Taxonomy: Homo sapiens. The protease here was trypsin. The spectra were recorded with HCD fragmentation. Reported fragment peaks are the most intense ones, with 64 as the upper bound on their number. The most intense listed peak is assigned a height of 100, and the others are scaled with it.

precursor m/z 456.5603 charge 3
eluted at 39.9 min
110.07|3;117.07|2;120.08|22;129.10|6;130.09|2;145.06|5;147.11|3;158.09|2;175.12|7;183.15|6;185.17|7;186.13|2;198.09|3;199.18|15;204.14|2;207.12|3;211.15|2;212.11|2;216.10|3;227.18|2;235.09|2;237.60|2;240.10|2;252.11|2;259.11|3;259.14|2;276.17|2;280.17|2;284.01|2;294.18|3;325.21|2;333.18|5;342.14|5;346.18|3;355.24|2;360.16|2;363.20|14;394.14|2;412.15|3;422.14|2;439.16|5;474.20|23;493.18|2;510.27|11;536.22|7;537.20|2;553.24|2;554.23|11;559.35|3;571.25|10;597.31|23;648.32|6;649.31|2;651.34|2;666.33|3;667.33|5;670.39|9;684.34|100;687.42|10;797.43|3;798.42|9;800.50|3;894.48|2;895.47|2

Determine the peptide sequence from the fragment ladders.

Given a precursor m/z of 456.5603 and a charge of 3+, the neutral mass equals 1366.659 Da.

y ladder (C-terminus first), start = water + proton (19.018):
y1 175.12: +156.10 = R
y2 276.17: +101.05 = T
y3 363.20: +87.03 = S
y4 510.27: +147.07 = F
y5 597.31: +87.04 = S
y7 797.43: +200.12 = a gap that could be L/I + S, or T + V
y8 894.48: +97.05 = P
Mass difference, last y ion to MH+: 473.19 = an unresolved gap

b ions read from the N-terminal end; the starting point is a proton (1.007):
b2 145.06: +144.05 = a gap that could be G + S
b3 259.11: +114.05 = N
b4 360.16: +101.05 = T
b5 474.20: +114.04 = N
b6 571.25: +97.05 = P
b7 684.34: +113.09 = L/I

Between the cleavages of b 684.34 and y 597.31, by the precursor mass: 87.02 = S

Together the steps give [gap 144.05]NTNPLSSFSTR, with each open stretch written as its mass. Each L may be isoleucine.

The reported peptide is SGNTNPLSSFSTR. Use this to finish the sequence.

- SG: calculated 144.053, observed 144.05
The peptide's calculated mass is 1366.648 Da.

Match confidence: near certain
Matched peaks: 117.07 is a2; 120.08 is immonium F; 145.06 is b2; 158.09 is y1-NH3; 175.12 is y1; 183.15 is int(PL-CO); 198.09 is int(NT-H2O); 211.15 is int(PL); 212.11 is int(NP); 216.10 is int(NT); 259.11 is b3; 259.14 is y2-NH3; 276.17 is y2; 342.14 is b4-H2O; 346.18 is y3-NH3; 360.16 is b4; 363.20 is y3; 474.20 is b5; 510.27 is y4; 553.24 is b6-H2O; 554.23 is b6-NH3; 571.25 is b6; 597.31 is y5; 666.33 is b7-H2O; 684.34 is b7; 797.43 is y7; 894.48 is y8